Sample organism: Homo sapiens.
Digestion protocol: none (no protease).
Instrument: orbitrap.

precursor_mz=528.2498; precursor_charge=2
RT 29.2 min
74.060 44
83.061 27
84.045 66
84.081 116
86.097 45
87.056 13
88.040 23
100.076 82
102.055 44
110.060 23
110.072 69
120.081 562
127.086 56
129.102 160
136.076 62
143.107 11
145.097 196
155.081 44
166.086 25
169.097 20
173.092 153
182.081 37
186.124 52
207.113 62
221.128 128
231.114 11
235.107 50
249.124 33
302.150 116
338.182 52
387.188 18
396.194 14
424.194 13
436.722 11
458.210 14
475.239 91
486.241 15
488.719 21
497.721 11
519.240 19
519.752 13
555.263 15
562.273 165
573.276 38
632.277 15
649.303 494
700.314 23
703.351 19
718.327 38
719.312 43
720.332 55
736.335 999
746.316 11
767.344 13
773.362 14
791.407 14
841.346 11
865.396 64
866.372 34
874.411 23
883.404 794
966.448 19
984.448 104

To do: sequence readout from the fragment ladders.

With a charge of 2+, the precursor at m/z 528.2498 amounts to 1054.485 Da as a neutral molecule.

The y series is read from the C-terminus and starts from water plus a proton (19.018):
y1 182.081: +163.063 = Y
y2 338.182: +156.101 = R
y3 475.239: +137.057 = H
y4 562.273: +87.034 = S
y5 649.303: +87.030 = S
y6 736.335: +87.032 = S
y7 883.404: +147.069 = F
y8 984.448: +101.044 = T
Subtract the last y ion from the whole peptide (MH+): 71.04 = A

For the b series, read from the N-terminus and start from a proton (1.007):
b2 173.092: +172.085 = possibly A + T
b? 874.411: +701.319 = unidentified residues
The gap from the last b ion to the whole peptide (MH+, less water) is 163.07, which corresponds to Y

The assignment is ATFSSSHRY, and calculation gives its mass as 1054.483 Da.

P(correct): 99%
Labelled peaks:
- y1, 182.081
- y2, 338.182
- y3, 475.239
- y4, 562.273
- y5, 649.303
- y6, 736.335
- y7, 883.404
- y8, 984.448
- b2, 173.092
- b8, 874.411
- y3-NH3, 458.210
- y5-NH3, 632.277
- y6-NH3, 719.312
- y7-H2O, 865.396
- y7-NH3, 866.372
- y8-H2O, 966.448
- b2-H2O, 155.081
- b3-H2O, 302.150
- b7-H2O, 700.314
- a2, 145.097
- parent-H2O^2, 519.240
- internal-FS-CO, 207.113
- internal-TF-CO, 221.128
- internal-TF-H2O, 231.114
- internal-FS, 235.107
- internal-TF, 249.124
- Imm-T, 74.060
- Imm-H, 110.072
- Imm-F, 120.081
- Imm-Y, 136.076